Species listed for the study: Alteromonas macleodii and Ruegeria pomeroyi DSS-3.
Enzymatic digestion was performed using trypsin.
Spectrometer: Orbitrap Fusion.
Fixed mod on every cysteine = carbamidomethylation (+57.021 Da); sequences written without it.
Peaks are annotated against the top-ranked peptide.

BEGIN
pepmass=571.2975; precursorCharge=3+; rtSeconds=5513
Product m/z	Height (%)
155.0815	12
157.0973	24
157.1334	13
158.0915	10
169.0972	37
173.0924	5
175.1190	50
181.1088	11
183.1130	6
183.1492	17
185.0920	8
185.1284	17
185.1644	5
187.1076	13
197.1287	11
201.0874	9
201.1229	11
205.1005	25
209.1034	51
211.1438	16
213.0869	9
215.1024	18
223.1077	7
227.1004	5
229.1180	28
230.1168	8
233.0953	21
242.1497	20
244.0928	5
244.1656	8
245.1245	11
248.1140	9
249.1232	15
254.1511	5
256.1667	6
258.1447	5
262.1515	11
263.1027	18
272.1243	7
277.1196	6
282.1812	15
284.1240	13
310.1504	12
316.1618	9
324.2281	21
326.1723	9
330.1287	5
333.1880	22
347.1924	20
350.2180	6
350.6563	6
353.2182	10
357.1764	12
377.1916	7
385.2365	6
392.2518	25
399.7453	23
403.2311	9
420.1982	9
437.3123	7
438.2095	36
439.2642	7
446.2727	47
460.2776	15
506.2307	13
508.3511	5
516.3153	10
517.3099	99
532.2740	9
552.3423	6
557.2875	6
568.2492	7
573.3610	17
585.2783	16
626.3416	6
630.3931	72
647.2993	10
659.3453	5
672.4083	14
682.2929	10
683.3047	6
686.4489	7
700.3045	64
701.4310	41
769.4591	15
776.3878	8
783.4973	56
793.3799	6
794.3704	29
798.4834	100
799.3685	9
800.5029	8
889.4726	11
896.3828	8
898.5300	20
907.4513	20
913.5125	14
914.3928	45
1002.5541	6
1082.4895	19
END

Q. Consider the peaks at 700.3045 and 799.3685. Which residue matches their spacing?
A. Subtraction gives 99.0640, which matches the residue mass of valine (V) (99.0684).

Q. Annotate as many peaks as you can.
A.
| m/z | ion |
|---|---|
| 175.1190 | y1 +R |
| 262.1515 | y2 +S |
| 333.1880 | y3 +A |
| 446.2727 | y4 +L |
| 517.3099 | y5 +A |
| 630.3931 | y6 +L |
| 701.4310 | y7 +A |
| 798.4834 | y8 +P |
| 399.7453 | y8^2+ |
| 913.5125 | y9 +D |
| 209.1034 | b2 +HA |
| 310.1504 | b3 +T |
| 438.2095 | b4 +Q |
| 585.2783 | b5 +F |
| 700.3045 | b6 +D |
| 350.6563 | b6^2+ |
| 799.3685 | b7 +V |
| 914.3928 | b8 +D |
| 506.2307 | b9^2+ +P |
| 1082.4895 | b10 +A |
| 158.0915 | y1-NH3 |
| 245.1245 | y2-NH3 |
| 316.1618 | y3-NH3 |
| 420.1982 | b4-H2O |
| 568.2492 | b5-NH3 |
| 682.2929 | b6-H2O |
| 896.3828 | b8-H2O |
| 181.1088 | a2 |
| 155.0815 | AT-H2O internal |
| 157.1334 | AL-CO internal |
| 169.0972 | PA internal |
| 173.0924 | AT internal |
| 185.0920 | DP-CO internal |
| 185.1284 | AL internal |
| 187.1076 | DV-CO internal |
| 213.0869 | DP internal |
| 215.1024 | DV internal |
| 256.1667 | ALA internal |
| 263.1027 | FD internal |
| 282.1812 | PAL internal |
| 284.1240 | DPA internal |
| 330.1287 | DVD internal |
| 353.2182 | PALA internal |

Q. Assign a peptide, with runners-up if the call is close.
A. HATQFDVDPALALASR
Conf.: 99%
Further peaks fit a co-eluting peptide: GALDPILIAEK (2+, m/z 570.34): b3 242.1497, y3 347.1924, b4 357.1764, y4 460.2776, y5 573.3610, y6 686.4489, y7 783.4973, y8 898.5300